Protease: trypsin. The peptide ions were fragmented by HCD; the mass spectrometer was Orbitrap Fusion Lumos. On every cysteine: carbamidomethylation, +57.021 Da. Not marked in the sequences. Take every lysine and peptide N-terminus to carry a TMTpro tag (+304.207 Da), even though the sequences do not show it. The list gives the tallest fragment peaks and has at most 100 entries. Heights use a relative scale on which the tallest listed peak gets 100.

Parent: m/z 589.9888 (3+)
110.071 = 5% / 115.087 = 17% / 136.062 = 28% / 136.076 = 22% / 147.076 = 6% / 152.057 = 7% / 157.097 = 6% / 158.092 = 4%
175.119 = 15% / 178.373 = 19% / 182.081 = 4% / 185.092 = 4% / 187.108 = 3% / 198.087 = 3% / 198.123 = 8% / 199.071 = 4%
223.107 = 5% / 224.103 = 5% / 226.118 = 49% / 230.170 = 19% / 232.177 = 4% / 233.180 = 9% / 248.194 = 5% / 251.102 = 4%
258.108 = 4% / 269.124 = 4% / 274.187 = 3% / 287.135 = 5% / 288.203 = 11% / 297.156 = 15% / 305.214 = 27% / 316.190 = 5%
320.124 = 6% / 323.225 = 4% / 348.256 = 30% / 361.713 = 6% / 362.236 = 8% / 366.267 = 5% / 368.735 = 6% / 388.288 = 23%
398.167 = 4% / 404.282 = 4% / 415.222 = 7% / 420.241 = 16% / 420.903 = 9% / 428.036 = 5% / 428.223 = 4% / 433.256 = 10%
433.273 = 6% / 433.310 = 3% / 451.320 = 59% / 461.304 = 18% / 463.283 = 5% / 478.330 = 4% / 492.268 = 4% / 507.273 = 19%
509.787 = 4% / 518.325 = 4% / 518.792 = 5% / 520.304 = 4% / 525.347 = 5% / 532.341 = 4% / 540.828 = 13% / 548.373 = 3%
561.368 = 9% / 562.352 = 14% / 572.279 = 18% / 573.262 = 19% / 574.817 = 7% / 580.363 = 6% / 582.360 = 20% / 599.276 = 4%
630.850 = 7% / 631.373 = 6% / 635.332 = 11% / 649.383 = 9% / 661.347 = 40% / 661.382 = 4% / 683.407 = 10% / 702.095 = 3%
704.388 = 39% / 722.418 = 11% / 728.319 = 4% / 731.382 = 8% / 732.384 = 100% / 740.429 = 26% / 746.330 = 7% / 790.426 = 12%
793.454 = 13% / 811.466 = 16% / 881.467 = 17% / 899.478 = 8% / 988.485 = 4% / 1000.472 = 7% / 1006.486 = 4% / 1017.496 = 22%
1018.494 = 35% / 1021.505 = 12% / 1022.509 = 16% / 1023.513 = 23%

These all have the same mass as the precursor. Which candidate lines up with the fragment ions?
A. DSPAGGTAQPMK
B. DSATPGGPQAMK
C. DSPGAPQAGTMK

C, DSPGAPQAGTMK. Series b and y, matched ions: 6 for A, 4 for B and 10 for C.

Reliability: almost certain
Marked peaks: int PGA (226.118), int APQ (297.156), tag ion (305.214), y_4-H2O++ (361.713), b_1 (420.241), y_1-H2O (433.310), y_1 (451.320), b_2 (507.273), y_7-H2O++ (509.787), y_7++ (518.792), y_2 (582.360), b_4 (661.347), y_3 (683.407), a_5 (704.388), y_4-H2O (722.418), b_5 (732.384), y_4 (740.429), y_5-H2O (793.454), y_5 (811.466)